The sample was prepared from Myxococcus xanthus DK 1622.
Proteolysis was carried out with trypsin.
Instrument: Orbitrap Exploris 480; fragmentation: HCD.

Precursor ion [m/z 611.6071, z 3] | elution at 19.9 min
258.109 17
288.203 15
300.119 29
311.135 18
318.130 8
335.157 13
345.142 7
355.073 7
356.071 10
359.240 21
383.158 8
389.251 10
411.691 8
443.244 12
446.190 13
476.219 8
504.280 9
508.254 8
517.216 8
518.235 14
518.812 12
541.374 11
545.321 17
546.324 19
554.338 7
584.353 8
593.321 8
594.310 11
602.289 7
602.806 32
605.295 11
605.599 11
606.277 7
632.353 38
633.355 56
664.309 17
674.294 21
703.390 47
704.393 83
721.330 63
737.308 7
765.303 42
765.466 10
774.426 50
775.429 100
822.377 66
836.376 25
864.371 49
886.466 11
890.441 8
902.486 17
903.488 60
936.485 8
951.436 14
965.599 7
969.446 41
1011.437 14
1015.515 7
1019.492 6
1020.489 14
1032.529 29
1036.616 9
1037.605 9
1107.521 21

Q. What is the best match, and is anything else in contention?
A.
1. TRMESC[+57.0215]VFTGC[+57.0215]DLTR (99%)

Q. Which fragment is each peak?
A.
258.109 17 ?
288.203 15 ?
300.119 29 ?
311.135 18 ?
318.130 8 ?
335.157 13 ?
345.142 7 ?
355.073 7 ?
356.071 10 ?
359.240 21 ?
383.158 8 b6++
389.251 10 y3
411.691 8 y7++
443.244 12 ?
446.190 13 ?
476.219 8 y8-H2O++
504.280 9 y4
508.254 8 ?
517.216 8 ?
518.235 14 b4
518.812 12 ?
541.374 11 ?
545.321 17 ?
546.324 19 ?
554.338 7 ?
584.353 8 ?
593.321 8 ?
594.310 11 ?
602.289 7 ?
602.806 32 ?
605.295 11 ?
605.599 11 prec-H2O+++
606.277 7 ?
632.353 38 ?
633.355 56 ?
664.309 17 y5
674.294 21 ?
703.390 47 ?
704.393 83 ?
721.330 63 y6
737.308 7 a6
765.303 42 b6
765.466 10 ?
774.426 50 ?
775.429 100 ?
822.377 66 y7
836.376 25 a7
864.371 49 b7
886.466 11 ?
890.441 8 ?
902.486 17 ?
903.488 60 ?
936.485 8 ?
951.436 14 y8-H2O
965.599 7 ?
969.446 41 y8
1011.437 14 b8
1015.515 7 ?
1019.492 6 ?
1020.489 14 ?
1032.529 29 ?
1036.616 9 ?
1037.605 9 ?
1107.521 21 ?
Apparently also in the isolation window: TSEQAASWALR/2 at m/z 610.31, with y2 288.203, b3 318.130, y3 359.240, b4 446.190, y4 545.321, y5 632.353, y6 703.390, y7 774.426, y8 902.486